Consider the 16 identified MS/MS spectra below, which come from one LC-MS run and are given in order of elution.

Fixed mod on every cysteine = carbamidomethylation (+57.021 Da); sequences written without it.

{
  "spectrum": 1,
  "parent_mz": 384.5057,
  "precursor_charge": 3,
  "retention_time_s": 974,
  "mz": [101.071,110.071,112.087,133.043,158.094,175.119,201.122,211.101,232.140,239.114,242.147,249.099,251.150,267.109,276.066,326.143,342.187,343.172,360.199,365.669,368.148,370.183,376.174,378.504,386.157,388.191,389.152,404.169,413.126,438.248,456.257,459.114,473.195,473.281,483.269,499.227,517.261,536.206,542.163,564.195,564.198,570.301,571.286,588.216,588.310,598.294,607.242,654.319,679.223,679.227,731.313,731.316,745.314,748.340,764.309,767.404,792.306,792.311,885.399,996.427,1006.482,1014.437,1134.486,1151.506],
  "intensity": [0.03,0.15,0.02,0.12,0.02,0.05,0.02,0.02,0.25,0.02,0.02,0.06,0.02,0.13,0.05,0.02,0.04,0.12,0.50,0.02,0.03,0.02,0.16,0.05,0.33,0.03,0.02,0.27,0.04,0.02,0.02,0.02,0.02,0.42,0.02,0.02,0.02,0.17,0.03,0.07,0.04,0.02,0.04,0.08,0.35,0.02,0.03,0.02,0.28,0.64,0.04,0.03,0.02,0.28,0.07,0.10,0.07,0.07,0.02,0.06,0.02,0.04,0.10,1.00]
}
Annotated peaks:
101.071	imm. Q
110.071	imm. H
112.087	imm. R-NH3
133.043	imm. C(cam)
158.094	y1-NH3
175.119	y1
232.140	y2
239.114	a2
249.099	b2-H2O
267.109	b2
276.066	CD internal
342.187	y3-H2O
343.172	y3-NH3
360.199	y3
365.669	y6-H2O^2
376.174	a3
378.504	prec-H2O^3
386.157	b3-H2O
404.169	b3
413.126	HCD internal
456.257	y4-NH3
473.281	y4
536.206	a4
542.163	EHCD internal
564.198	b4
570.301	y5-H2O
571.286	y5-NH3
588.310	y5
679.227	b5
731.313	y6-NH3
748.340	y6
764.309	a6
792.311	b6
885.399	y7
996.427	y8-H2O
1014.437	y8
1151.506	prec
Candidate: HEHCDLQGR
Estimated probability: 99%
Order taken from the database: none

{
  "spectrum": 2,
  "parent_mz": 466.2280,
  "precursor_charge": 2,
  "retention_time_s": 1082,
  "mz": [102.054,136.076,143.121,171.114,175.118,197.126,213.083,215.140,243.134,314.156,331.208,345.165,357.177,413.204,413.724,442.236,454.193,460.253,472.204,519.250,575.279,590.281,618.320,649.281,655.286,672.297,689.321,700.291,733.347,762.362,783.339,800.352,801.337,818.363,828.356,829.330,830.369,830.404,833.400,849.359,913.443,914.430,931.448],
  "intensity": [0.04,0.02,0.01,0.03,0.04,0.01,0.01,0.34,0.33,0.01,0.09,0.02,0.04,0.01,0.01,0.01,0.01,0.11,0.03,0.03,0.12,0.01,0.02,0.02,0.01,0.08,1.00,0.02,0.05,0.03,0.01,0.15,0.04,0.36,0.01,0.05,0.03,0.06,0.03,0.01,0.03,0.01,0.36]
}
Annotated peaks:
102.054	imm. E
175.118	y1
215.140	a2
243.134	b2
331.208	y3
345.165	y6^2
357.177	b3
442.236	y4-H2O
454.193	b4-H2O
460.253	y4
472.204	b4
575.279	y5
672.297	y6-NH3
689.321	y6
800.352	y7-H2O
801.337	y7-NH3
818.363	y7
931.448	prec
Candidate: LENDEGVR
Estimated probability: 99%
Order taken from the database: G6-V7

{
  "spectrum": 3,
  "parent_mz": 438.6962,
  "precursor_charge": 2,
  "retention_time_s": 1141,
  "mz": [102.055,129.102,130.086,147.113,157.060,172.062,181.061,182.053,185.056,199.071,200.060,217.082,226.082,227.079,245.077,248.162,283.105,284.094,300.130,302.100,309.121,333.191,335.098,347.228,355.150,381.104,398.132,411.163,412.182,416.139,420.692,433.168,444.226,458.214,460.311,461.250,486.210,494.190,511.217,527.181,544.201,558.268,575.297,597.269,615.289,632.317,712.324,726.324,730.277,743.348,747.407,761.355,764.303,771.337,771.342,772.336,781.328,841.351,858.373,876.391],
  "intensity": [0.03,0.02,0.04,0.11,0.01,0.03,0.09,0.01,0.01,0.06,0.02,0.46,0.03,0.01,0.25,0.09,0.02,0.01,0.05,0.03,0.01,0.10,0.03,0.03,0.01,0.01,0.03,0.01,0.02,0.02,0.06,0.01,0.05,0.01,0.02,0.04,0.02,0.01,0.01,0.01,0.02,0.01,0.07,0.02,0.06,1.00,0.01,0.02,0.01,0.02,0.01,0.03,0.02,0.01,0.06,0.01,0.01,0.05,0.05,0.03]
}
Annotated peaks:
102.055	imm. E
129.102	y1-H2O
130.086	y1-NH3
147.113	y1
217.082	a2
245.077	b2
300.130	GNQ internal
302.100	b3
333.191	y2
398.132	b4-H2O
416.139	b4
444.226	y3-NH3
461.250	y3
486.210	GNQW internal
527.181	b5-NH3
544.201	b5
558.268	y4-NH3
575.297	y4
615.289	y5-NH3
632.317	y5
730.277	b6
743.348	y6-H2O
761.355	y6
876.391	prec
Candidate: DEGNQWK
Estimated probability: 99%
Order taken from the database: none

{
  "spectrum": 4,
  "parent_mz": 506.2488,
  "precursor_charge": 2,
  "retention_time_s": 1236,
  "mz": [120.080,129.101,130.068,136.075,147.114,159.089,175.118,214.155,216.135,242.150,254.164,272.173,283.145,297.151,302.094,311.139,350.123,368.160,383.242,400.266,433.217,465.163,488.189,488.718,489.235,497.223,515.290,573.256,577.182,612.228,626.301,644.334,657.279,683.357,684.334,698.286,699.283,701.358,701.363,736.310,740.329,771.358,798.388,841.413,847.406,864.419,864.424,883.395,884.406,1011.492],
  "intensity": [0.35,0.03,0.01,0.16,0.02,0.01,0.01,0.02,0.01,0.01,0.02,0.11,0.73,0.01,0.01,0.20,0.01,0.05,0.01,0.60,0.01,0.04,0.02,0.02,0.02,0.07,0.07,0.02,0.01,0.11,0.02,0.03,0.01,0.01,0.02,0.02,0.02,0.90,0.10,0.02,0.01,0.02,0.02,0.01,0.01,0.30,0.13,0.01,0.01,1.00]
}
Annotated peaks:
120.080	imm. F
129.101	y1-H2O
136.075	imm. Y
147.114	y1
283.145	a2
311.139	b2
368.160	b3
383.242	y3-NH3
400.266	y3
465.163	YGED internal
515.290	y4
612.228	b5
644.334	y5
684.334	y6-NH3
701.358	y6
864.419	y7
1011.492	prec
Candidate: FYGEDPRK
Estimated probability: 99%
Order taken from the database: P6-R7

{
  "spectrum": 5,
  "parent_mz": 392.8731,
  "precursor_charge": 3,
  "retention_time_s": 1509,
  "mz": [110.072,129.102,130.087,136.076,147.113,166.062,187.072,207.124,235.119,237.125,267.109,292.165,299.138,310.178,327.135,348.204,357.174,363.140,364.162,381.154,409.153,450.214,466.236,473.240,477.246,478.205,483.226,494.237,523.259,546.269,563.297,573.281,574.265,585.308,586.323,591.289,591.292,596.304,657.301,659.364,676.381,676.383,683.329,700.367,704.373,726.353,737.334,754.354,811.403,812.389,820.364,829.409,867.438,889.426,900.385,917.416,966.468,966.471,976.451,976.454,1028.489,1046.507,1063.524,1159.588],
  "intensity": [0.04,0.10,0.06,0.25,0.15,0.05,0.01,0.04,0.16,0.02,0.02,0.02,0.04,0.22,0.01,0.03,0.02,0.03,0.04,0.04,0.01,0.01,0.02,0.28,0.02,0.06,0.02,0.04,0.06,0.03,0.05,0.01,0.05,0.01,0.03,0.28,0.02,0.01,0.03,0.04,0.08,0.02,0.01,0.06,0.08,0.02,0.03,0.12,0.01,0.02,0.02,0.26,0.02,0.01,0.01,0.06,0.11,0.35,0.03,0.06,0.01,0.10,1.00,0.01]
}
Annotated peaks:
110.072	imm. H
129.102	y1-H2O
130.087	y1-NH3
136.076	imm. Y
147.113	y1
207.124	PH-CO internal
235.119	PH internal
237.125	y3^2
267.109	HE internal
292.165	y2-H2O
299.138	YY-CO internal
310.178	y2
327.135	YY internal
348.204	b3
357.174	ENI internal
363.140	HEN-H2O internal
364.162	PHE internal
381.154	HEN internal
473.240	y3
477.246	b4
478.205	PHEN internal
494.237	HENI internal
523.259	y8-H2O^2
563.297	a5
573.281	b5-H2O
574.265	b5-NH3
586.323	y4
591.289	b5
676.381	a6
700.367	y5
704.373	b6
754.354	PHENIY internal
811.403	y6-H2O
812.389	y6-NH3
829.409	y6
867.438	b7
966.468	y7
1063.524	y8
Candidate: LPHENIYYK
Estimated probability: 99%
Order taken from the database: none

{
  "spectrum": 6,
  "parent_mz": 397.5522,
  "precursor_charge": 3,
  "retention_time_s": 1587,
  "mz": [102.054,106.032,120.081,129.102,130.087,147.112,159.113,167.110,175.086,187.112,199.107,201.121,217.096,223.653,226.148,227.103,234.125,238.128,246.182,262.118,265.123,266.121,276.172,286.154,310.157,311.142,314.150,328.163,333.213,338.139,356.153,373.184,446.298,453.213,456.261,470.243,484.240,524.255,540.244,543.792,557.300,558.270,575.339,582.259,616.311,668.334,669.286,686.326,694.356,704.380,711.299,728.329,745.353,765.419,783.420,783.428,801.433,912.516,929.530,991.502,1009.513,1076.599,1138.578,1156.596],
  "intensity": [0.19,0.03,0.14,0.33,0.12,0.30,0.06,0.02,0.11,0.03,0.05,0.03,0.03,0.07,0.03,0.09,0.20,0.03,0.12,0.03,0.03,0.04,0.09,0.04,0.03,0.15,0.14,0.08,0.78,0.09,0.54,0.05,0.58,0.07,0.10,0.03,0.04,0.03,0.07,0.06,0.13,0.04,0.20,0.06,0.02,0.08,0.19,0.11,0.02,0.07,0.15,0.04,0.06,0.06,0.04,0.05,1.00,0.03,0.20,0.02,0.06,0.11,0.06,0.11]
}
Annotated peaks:
102.054	imm. E
120.081	imm. F
129.102	y1-H2O
130.087	y1-NH3
147.112	y1
167.110	y3^2
199.107	PE-CO internal
201.121	IS internal
223.653	y4^2
227.103	PE internal
234.125	a2
246.182	y2
262.118	b2
276.172	FK internal
333.213	y3
373.184	b6^2
446.298	y4
456.261	y8-H2O^2
470.243	b4-NH3
484.240	KPEE internal
575.339	y5
616.311	b5
704.380	y6
728.329	b6-NH3
745.353	b6
783.428	y7-H2O
801.433	y7
929.530	y8
1076.599	y9
Candidate: NFKPEEISVK
Estimated probability: 99%
Order taken from the database: none

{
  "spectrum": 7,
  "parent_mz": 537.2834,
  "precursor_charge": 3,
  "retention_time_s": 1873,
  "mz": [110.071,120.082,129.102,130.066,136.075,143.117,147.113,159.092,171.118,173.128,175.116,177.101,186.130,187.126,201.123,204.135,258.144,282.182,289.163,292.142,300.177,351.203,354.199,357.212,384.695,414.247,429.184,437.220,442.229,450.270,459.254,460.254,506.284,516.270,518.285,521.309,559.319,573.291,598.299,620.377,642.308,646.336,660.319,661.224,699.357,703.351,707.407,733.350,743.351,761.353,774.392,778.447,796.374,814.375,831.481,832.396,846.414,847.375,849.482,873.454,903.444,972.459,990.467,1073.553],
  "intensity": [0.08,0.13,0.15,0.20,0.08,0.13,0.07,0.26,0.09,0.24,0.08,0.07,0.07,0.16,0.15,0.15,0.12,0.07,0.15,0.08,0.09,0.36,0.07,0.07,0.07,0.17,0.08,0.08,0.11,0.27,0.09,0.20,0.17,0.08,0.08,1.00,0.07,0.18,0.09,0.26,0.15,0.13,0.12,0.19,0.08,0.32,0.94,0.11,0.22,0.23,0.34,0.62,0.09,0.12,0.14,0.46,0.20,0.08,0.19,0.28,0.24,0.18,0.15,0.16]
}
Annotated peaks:
120.082	imm. F
129.102	y1-H2O
147.113	y1
204.135	y2
258.144	LGS internal
351.203	y3
357.212	SVAV internal
450.270	y4
516.270	b5
521.309	y5
573.291	b6
620.377	y6
642.308	b7-H2O
660.319	b7
707.407	y7
743.351	b8-H2O
761.353	b8
778.447	y8
814.375	b9-H2O
831.481	y9-H2O
832.396	b9
849.482	y9
903.444	b10
972.459	b11-H2O
990.467	b11
Candidate: GKGCLGSTAASVAVFGK
Estimated probability: 99%
Order taken from the database: G1-L5

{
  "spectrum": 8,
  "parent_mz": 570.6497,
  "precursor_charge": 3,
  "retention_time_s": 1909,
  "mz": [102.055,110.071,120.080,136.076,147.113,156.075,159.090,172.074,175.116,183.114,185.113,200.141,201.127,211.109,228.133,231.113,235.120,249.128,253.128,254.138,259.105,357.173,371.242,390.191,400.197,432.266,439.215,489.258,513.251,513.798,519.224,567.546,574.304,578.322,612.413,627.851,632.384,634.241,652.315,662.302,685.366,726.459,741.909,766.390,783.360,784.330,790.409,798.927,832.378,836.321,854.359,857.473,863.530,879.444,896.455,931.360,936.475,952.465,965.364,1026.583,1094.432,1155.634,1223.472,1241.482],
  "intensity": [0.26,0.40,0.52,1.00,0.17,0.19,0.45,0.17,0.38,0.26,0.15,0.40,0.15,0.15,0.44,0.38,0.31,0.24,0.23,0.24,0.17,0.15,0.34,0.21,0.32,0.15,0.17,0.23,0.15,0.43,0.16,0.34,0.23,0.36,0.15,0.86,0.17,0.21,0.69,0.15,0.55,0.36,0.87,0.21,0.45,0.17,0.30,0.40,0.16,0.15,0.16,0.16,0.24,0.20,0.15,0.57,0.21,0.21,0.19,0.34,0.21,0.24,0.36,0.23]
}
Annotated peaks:
102.055	imm. E
110.071	imm. H
136.076	imm. Y
175.116	y1
200.141	a2
211.109	b2-NH3
228.133	b2
371.242	y3
432.266	y7^2
439.215	b4-NH3
513.798	y8^2
578.322	y9^2
612.413	y5
627.851	y10^2
685.366	y11^2
726.459	y6
741.909	y12^2
790.409	y13-NH3^2
798.927	y13^2
863.530	y7
1026.583	y8
1155.634	y9
Candidate: LNLDVEYHNLKPVR
Estimated probability: 99%
Order taken from the database: L10-K11, P12-V13

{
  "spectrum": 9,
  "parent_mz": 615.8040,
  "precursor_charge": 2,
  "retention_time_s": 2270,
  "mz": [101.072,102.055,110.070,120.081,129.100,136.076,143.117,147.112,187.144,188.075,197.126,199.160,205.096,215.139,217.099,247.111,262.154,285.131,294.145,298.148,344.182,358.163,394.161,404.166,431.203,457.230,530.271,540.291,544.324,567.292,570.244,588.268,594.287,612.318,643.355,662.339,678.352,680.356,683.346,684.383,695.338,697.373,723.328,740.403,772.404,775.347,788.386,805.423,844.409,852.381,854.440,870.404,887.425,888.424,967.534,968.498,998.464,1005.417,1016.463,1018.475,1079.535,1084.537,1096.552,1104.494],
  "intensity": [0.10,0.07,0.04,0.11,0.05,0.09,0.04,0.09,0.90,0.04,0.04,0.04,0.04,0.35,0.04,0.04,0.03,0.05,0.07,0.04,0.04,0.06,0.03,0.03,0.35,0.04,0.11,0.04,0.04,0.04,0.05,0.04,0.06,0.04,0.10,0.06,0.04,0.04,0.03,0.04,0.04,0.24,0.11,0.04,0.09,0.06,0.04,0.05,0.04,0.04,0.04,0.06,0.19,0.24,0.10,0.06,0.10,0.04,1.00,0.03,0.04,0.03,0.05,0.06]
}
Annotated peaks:
101.072	imm. Q
102.055	imm. E
110.070	imm. H
120.081	imm. F
187.144	a2
197.126	b2-H2O
215.139	b2
294.145	y2
344.182	b3
358.163	LED internal
431.203	y3
457.230	DELV internal
530.271	y4
570.244	b5-H2O
643.355	y5
772.404	y6
870.404	y7-NH3
887.425	y7
998.464	y8-H2O
1016.463	y8
1084.537	b9
Candidate: TLEDELVHFQ
Estimated probability: 99%
Order taken from the database: T1-L2

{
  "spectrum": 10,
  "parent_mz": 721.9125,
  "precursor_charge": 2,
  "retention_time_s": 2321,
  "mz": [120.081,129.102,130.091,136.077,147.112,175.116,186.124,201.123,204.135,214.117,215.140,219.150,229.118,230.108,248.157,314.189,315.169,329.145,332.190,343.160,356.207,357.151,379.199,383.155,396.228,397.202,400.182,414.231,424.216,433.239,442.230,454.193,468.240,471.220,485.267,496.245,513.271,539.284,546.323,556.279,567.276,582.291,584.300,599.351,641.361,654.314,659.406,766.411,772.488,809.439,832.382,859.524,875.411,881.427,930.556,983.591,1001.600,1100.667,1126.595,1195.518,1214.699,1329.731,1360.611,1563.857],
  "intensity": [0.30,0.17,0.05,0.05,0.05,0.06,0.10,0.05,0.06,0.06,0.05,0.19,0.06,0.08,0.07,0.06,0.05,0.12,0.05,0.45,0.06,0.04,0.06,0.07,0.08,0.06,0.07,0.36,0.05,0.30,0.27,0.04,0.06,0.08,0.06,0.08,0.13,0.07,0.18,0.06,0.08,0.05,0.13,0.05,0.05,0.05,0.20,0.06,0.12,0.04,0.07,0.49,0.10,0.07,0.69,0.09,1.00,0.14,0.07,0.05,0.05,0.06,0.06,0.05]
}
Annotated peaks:
129.102	y1-H2O
147.112	y1
186.124	y2-H2O
201.123	a2
204.135	y2
214.117	NV internal
215.140	LT internal
229.118	b2
315.169	a3
329.145	DNV internal
332.190	y3
343.160	b3
400.182	DNVA internal
414.231	a4
424.216	b4-H2O
433.239	y4
442.230	b4
485.267	a5
496.245	b5-NH3
513.271	b5
546.323	y5
567.276	b6-NH3
584.300	b6
599.351	y12-NH3^2
654.314	b7-NH3
659.406	y6
766.411	b8-H2O
772.488	y7
859.524	y8
930.556	y9
983.591	y10-H2O
1001.600	y10
1100.667	y11
1214.699	y12
1329.731	y13
Candidate: LDNVAASILLTQGK
Estimated probability: 99%
Order taken from the database: none

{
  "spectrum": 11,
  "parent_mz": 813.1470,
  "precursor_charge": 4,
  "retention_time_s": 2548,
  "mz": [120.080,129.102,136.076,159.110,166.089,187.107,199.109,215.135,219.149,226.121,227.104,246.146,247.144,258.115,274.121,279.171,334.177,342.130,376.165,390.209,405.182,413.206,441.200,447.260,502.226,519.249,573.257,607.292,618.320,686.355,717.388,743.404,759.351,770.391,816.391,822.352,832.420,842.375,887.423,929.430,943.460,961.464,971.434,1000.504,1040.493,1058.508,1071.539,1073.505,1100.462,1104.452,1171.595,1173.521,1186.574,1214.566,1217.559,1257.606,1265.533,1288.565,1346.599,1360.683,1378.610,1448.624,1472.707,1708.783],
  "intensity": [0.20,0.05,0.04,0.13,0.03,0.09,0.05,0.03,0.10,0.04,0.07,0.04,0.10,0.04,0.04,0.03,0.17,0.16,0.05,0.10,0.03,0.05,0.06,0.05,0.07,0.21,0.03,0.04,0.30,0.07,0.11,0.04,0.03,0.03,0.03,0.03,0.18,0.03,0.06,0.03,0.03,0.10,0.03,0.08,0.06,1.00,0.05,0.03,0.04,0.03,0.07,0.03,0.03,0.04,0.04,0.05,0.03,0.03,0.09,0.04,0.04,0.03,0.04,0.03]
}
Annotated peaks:
120.080	imm. F
159.110	a2
187.107	b2
199.109	PE-CO internal
219.149	VF-CO internal
227.104	PE internal
247.144	VF internal
274.121	IC internal
334.177	b3
342.130	PED internal
390.209	y4
441.200	PEDV internal
447.260	b4
502.226	y5-NH3
519.249	y5
607.292	b5
618.320	y6
686.355	PQFELA internal
717.388	y7
832.420	y8
943.460	y9-H2O
961.464	y9
1040.493	y10-H2O
1058.508	y10
1171.595	y11
1265.533	b12
Candidate: SVFICSQGEAGEKPQFELALPEDVVEGSAR
Estimated probability: 90%
Order taken from the database: S1-V2, S6-E12, K13-A19, G27-R30

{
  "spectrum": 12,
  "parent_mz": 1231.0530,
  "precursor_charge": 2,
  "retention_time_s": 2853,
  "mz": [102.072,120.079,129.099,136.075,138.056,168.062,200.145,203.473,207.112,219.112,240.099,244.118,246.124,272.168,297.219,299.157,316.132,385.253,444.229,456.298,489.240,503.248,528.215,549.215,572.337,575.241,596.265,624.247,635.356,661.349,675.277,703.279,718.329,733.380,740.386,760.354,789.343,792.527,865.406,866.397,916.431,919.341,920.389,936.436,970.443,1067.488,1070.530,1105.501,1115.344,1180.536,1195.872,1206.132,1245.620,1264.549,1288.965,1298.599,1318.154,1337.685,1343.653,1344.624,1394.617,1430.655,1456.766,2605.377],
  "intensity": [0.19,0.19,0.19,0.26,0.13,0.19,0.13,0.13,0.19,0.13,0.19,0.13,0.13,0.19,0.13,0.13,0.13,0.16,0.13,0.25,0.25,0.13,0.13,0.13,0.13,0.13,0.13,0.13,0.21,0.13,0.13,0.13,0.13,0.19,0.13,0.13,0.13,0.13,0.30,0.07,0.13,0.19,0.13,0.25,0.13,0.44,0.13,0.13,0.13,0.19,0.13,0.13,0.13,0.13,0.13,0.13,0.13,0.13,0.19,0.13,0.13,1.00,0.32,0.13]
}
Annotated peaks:
120.079	imm. F
136.075	imm. Y
272.168	y2
385.253	y3
635.356	y5
675.277	a6
703.279	b6
865.406	y7
936.436	y8
1067.488	y9
1343.653	y11
1394.617	b12
1430.655	y12
Candidate: YDYGGFSQLSYIMADDSYLPR
Estimated probability: 90%
Order taken from the database: Y1-F6, S7-L9, Y11-I12, S17-Y18, P20-R21

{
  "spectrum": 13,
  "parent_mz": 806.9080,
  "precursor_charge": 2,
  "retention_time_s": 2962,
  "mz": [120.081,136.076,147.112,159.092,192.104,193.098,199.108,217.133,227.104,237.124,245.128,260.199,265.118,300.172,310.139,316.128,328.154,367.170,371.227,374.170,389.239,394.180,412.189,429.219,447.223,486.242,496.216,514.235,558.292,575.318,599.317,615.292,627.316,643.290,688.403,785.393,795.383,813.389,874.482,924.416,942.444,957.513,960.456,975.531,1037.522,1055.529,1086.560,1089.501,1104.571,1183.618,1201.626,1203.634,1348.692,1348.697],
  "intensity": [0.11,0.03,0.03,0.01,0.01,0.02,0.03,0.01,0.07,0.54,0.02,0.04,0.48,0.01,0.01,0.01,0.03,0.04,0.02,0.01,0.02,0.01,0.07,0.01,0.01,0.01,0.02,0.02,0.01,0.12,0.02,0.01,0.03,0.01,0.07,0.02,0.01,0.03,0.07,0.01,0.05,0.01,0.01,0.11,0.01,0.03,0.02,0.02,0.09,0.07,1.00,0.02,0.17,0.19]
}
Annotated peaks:
120.081	imm. F
136.076	imm. Y
147.112	y1
159.092	imm. W
199.108	PE-CO internal
217.133	FP-CO internal
227.104	PE internal
237.124	a2
245.128	FP internal
260.199	y2
265.118	b2
300.172	WL internal
316.128	WE internal
371.227	y3-H2O
374.170	FPE internal
389.239	y3
394.180	b3-H2O
412.189	b3
558.292	y4-NH3
575.318	y4
615.292	WLWE internal
627.316	PETWL internal
688.403	y5
813.389	PETWLW internal
874.482	y6
957.513	y7-H2O
975.531	y7
1086.560	y8-H2O
1104.571	y8
1183.618	y9-H2O
1201.626	y9
1348.692	y10
Candidate: TYFPETWLWELK
Estimated probability: 99%
Order taken from the database: T1-Y2

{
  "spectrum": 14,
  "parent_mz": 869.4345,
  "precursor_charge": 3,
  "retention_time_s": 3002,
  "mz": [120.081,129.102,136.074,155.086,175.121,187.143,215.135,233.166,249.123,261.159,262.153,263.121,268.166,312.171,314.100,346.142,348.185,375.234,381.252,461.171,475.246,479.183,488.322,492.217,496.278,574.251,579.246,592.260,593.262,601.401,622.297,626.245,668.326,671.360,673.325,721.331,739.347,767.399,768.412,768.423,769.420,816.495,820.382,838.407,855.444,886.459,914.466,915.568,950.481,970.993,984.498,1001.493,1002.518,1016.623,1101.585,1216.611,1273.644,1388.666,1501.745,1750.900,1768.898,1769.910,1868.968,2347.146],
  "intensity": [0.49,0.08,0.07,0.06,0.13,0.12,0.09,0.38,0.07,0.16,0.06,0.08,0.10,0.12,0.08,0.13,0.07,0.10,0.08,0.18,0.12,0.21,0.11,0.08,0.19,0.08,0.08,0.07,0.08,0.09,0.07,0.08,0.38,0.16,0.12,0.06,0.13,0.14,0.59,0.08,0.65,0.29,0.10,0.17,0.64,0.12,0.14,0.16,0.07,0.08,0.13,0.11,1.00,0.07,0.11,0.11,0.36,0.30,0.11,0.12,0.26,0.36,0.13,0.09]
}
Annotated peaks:
120.081	imm. F
136.074	imm. Y
175.121	y1
233.166	a2
249.123	TF internal
261.159	b2
268.166	PGI internal
381.252	PGIL internal
475.246	y3
496.278	PGILD internal
574.251	b5-H2O
592.260	b5
671.360	y5
721.331	b6-H2O
768.412	y6
820.382	b7-H2O
838.407	b7
855.444	y7
984.498	y8-H2O
1002.518	y8
1101.585	y9
1216.611	y10
1273.644	y11
1388.666	y12
1501.745	y13
1750.900	y16-H2O
1768.898	y16
1769.910	y16+i
Candidate: LFDDTFVPGILDGDVFSPPVYHR
Estimated probability: 99%
Order taken from the database: L1-F2, D3-T5, F6-V7, P8-I10, P19-V20, Y21-H22

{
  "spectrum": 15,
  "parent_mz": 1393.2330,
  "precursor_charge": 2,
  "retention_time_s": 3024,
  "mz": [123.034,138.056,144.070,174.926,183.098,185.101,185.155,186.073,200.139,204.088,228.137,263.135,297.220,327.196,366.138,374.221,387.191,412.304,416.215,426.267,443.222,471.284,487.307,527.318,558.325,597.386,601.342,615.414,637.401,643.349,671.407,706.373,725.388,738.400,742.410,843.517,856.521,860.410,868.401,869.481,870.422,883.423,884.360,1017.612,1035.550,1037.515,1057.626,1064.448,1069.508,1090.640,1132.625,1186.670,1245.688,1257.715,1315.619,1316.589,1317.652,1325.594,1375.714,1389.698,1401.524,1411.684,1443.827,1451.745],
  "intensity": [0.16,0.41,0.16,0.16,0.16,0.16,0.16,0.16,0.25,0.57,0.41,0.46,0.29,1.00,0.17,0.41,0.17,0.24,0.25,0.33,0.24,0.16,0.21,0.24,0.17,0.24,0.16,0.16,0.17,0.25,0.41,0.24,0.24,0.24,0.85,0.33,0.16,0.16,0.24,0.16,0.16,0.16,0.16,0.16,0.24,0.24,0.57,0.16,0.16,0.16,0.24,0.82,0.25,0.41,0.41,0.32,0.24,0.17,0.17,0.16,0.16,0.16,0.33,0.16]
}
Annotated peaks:
200.139	a2
228.137	b2
374.221	y4
387.191	SVAE internal
416.215	VTNT internal
426.267	b4
487.307	y5
527.318	b5
671.407	y7
725.388	b7-NH3
742.410	b7
843.517	y9
1035.550	b10-H2O
1057.626	y11
1186.670	y12
1257.715	y13
1411.684	b14-H2O
1443.827	y15
Candidate: NIVVTNTPDVSSDSVAELTTALALAAGR
Estimated probability: 90%
Order taken from the database: N1-I2, N6-T7, P8-D13, S14-V15, L18-T19, T20-A21, L22-A23, A25-R28

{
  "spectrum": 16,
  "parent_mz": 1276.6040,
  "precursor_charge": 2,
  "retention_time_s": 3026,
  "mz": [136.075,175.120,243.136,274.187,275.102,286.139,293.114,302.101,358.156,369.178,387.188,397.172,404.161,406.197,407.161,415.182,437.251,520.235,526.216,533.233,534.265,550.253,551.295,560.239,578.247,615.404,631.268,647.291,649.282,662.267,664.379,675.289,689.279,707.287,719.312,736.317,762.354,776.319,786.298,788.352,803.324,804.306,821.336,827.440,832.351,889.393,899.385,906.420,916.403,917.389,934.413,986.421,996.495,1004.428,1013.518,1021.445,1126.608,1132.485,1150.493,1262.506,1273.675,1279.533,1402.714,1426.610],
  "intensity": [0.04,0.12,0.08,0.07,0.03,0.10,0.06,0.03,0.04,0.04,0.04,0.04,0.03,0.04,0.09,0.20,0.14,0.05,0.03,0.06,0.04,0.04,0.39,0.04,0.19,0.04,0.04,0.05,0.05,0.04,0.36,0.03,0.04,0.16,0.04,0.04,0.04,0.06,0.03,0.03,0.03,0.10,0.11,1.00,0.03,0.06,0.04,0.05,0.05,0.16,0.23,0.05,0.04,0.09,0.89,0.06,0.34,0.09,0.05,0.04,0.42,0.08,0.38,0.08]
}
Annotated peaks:
136.075	imm. Y
175.120	y1
243.136	LE internal
274.187	y2
275.102	EY-H2O internal
286.139	b3
293.114	EY internal
387.188	a4
397.172	b4-H2O
406.197	LEY internal
415.182	b4
437.251	y3
534.265	y4-NH3
550.253	a5
551.295	y4
560.239	b5-H2O
578.247	b5
664.379	y5
689.279	b6-H2O
707.287	b6
803.324	b7-H2O
804.306	b7-NH3
821.336	b7
827.440	y6
906.420	a8
916.403	b8-H2O
917.389	b8-NH3
934.413	b8
996.495	y7-NH3
1004.428	b9-NH3
1013.518	y7
1021.445	b9
1126.608	y8
1132.485	b10-H2O
1150.493	b10
1262.506	b11-NH3
1273.675	y9
1279.533	b11
1402.714	y10
1426.610	b12
Candidate: GDLEYENLSEEFLWYINYVR
Estimated probability: 99%
Order taken from the database: G1-L3

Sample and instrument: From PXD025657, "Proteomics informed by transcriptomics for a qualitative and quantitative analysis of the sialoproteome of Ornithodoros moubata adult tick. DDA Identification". Sample from Ornithodoros moubata. Saliva pooled per sample, in-solution trypsin digestion after DTT reduction and iodoacetamide alkylation; nanoLC C18 gradient 7-40% ACN over 45 min; TripleTOF 6600+ in DDA positive mode. Recorded for this sample: material: saliva; time: adult. Enzymatic digestion was performed using trypsin. Instrument of acquisition: TripleTOF 6600.